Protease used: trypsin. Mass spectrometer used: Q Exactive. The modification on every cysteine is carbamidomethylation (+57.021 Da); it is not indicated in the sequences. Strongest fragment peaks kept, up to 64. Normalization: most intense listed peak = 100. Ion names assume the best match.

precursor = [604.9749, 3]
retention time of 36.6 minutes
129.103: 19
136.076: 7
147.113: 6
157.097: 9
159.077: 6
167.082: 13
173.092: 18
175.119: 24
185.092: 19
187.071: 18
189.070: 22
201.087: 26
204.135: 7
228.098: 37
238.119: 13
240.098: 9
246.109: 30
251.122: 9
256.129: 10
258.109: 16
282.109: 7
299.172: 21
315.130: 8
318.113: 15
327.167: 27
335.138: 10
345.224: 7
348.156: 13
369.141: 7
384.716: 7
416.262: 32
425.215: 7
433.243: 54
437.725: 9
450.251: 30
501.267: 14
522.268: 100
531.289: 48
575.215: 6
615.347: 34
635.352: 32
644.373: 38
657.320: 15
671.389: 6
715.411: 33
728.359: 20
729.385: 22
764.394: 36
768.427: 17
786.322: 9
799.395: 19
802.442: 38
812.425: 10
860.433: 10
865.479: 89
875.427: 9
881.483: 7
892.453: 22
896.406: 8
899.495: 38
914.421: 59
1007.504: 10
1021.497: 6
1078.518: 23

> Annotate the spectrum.
y1 at 175.119, PGT-H2O internal at 238.119, PGT internal at 256.129, DAA internal at 258.109, PGTA internal at 327.167, y3 at 345.224, y4 at 416.262, y9++ at 450.251, y5 at 531.289, y6 at 644.373, b7 at 657.320, y7 at 715.411, b8 at 728.359, b9 at 799.395, y8 at 802.442, y9-H2O at 881.483, b10-H2O at 896.406, y9 at 899.495, b10 at 914.421

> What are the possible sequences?
KPGTASDAADPSAIDAAVR
Reliability: very strong, 99%
Apparently also in the isolation window: MGEQELPSYR (2+), giving b2 at 189.070, b3 at 318.113, y3 at 425.215, y4 at 522.268, b5 at 575.215, y5 at 635.352, y6 at 764.394, y7 at 892.453, y8 at 1021.497, y9 at 1078.518